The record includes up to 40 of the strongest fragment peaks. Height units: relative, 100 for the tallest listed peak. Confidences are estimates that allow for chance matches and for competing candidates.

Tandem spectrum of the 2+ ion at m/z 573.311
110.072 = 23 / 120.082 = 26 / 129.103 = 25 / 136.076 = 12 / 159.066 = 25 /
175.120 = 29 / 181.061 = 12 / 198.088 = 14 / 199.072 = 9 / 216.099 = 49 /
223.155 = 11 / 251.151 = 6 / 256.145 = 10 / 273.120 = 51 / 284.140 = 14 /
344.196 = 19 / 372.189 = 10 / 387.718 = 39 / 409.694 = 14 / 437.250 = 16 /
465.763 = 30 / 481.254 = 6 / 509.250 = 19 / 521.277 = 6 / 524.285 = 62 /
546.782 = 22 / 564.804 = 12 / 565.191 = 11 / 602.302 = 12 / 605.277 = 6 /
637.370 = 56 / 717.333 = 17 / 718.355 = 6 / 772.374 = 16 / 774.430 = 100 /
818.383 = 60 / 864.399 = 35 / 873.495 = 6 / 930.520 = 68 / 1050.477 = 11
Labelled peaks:
mz,ion
175.120,y1 +R
437.250,y3 +VY
524.285,y4 +S
637.370,y5 +I
774.430,y6 +H
387.718,y6^2
873.495,y7 +V
930.520,y8 +G
465.763,y8^2
216.099,b2 +SQ
273.120,b3 +G
372.189,b4 +V
509.250,b5 +H
521.277,y9-17^2
198.088,b2-18
199.072,b2-17
344.196,a4
481.254,a5
223.155,HI-28 internal
251.151,HI internal
110.072,immonium H
136.076,immonium Y
Possible peptides:
#1 SQGVHISVYR, probability 99%
Chemical formula: C50H80N16O15 | Monoisotopic mass: 1144.5989 Da | Explained intensity: 66% | Neutral mass: 1144.607 Da

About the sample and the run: In terms of species, the sample is from Homo sapiens. MS/MS fragmentation: HCD.